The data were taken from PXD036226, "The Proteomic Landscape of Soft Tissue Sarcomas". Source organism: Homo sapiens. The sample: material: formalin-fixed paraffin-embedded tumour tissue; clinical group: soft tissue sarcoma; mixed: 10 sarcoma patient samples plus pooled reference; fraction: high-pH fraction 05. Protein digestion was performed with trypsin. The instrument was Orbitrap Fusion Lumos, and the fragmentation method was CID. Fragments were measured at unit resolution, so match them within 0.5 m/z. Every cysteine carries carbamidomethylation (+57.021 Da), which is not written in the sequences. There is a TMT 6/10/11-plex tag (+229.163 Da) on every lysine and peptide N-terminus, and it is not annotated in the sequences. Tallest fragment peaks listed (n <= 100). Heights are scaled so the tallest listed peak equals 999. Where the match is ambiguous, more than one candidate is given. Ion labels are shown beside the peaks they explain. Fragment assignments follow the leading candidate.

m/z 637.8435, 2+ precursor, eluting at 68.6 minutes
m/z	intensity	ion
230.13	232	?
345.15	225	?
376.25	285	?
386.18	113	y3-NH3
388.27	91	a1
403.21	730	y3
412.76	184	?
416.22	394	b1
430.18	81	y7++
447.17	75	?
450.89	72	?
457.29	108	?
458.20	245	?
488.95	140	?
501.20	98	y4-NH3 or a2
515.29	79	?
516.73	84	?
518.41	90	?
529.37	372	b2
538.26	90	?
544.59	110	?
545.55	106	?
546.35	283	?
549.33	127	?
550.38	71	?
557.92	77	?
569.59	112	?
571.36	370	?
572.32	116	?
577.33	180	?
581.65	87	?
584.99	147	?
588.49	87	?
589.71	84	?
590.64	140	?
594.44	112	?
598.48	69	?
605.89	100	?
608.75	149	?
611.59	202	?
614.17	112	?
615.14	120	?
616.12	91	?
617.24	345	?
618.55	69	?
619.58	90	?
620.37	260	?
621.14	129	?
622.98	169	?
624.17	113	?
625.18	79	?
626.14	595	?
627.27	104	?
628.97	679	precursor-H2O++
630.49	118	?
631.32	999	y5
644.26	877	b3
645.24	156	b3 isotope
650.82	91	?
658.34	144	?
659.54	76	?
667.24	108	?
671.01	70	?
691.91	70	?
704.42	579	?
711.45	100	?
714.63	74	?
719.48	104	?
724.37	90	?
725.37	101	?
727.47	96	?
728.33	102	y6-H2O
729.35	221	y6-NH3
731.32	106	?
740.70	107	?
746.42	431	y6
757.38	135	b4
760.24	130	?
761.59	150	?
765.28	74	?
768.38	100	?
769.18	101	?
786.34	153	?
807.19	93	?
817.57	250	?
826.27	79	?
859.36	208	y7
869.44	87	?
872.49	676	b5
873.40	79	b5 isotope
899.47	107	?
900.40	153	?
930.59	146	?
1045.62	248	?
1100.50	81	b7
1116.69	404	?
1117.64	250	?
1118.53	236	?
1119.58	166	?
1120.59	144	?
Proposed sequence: WIN[Deamidated]LDNNR (confident, 99%)
Modifications: deamidation on N3; Molecular formula: C53[13C]4H88N15[15N]O17; Precursor error: +8.4 ppm; Intensity explained: 35%; Backbone bonds with an ion: 6 of 7; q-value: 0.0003; Measured neutral mass: 1273.672 Da; Residues whose order the peaks leave open: none